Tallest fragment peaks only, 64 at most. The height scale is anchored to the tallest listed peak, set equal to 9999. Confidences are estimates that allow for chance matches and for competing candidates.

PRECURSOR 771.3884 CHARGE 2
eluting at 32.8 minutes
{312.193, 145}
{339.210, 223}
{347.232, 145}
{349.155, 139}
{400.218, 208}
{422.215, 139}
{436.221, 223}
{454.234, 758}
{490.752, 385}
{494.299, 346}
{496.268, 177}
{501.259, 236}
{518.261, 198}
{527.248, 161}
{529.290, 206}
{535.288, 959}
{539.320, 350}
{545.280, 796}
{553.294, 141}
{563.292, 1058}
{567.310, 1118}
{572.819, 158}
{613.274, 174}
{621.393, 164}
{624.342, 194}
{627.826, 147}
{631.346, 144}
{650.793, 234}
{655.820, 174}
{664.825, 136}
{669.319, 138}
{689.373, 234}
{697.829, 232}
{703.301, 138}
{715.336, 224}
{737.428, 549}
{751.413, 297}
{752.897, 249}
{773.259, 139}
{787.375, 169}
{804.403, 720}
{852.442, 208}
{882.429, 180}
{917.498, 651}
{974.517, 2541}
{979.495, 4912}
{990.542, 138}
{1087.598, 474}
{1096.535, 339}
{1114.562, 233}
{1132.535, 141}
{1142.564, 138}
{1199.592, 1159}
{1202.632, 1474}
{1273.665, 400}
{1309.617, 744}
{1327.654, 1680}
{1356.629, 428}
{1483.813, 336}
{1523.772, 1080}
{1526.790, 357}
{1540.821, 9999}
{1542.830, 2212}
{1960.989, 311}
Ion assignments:
y3: 347.232
internal-QGY: 349.155
b4: 400.218
y4: 494.299
a5: 535.288
b5-18: 545.280
b5: 563.292
y11-17(2+): 655.820
y7: 882.429
y8: 979.495
y9: 1142.564
y10: 1199.592
y11-18: 1309.617
y11: 1327.654
Hits:
- LTQGYPC(cam)LDFSLK - secure
Modifications: carbamidomethylation on C7
Theoretical neutral mass: 1540.7596 Da
Mass error: +1.7 ppm
Matched intensity: 29%
Bond coverage: 7 of 12
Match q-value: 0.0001
Stretches of unproven order: L1-T2, C7-D9, S11-K13
Apparently also in the isolation window: GPLADIGIDSENLVK, 2+, precursor 770.92. Ions: b5 454.234, b7 624.342, b8 737.428, y8 917.498, y9 974.517, y11 1202.632, y12 1273.665, y14 1483.813

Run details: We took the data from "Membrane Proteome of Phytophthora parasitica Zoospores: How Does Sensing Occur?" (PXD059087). Sample source (organism): Phytophthora nicotianae. Experimental condition: material: zoospore flagella membrane fraction; time: zoospore stage; medium: V8 liquid medium, then 2% water agar for 7 days, zoospores released in water; extract: membrane-enriched (Mem-PER), SDS-PAGE gel band in-gel tryptic digest. The proteins underwent trypsin digestion. The instrument in this experiment was timsTOF Pro.